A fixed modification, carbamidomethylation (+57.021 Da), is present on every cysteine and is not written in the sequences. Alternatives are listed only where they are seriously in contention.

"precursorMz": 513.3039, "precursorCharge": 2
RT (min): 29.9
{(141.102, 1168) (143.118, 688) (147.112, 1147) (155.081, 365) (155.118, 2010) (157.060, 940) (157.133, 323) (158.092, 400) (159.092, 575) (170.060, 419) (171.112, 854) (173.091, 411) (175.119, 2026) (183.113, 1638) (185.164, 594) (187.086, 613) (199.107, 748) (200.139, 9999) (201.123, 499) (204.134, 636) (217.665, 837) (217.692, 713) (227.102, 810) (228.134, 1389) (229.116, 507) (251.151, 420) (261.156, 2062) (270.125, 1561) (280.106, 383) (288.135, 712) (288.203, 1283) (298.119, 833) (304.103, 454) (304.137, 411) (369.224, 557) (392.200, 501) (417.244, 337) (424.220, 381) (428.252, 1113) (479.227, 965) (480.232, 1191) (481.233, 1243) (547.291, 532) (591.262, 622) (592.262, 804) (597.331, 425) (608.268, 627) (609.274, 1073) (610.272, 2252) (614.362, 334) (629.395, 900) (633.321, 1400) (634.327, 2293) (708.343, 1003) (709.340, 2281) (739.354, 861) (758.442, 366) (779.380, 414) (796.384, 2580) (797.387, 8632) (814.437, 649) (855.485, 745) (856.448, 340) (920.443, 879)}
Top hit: GLPELVLER
Estimated probability: 0.90
Modified residues: none
Theoretical neutral mass: 1024.5917 Da
Mass error: +1.5 ppm
Share of listed intensity explained: 10%
Bond coverage: 5 of 8
Source protein: NLR family pyrin domain containing 6 (NLRP6, A0ABI0P207)
Protein's organism: Bos taurus
Order not fixed by the main ion series: G1-L2, L5-V6, L7-E8
Matched peaks:
143.118  a(2)
158.092  y(1)-NH3
171.112  b(2)
175.119  y(1)
417.244  y(3)
428.252  y(7)(2+)
629.395  y(5)
758.442  y(6)
855.485  y(7)

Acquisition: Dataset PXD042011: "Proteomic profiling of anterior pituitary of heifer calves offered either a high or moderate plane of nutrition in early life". The sample is from Bos taurus. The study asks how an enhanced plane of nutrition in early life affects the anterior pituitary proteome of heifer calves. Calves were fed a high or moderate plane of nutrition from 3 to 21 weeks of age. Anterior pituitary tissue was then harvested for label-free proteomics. Sample details: material: anterior pituitary; time: 21 weeks of age. Protease used: trypsin. These are HCD spectra acquired on Q Exactive HF.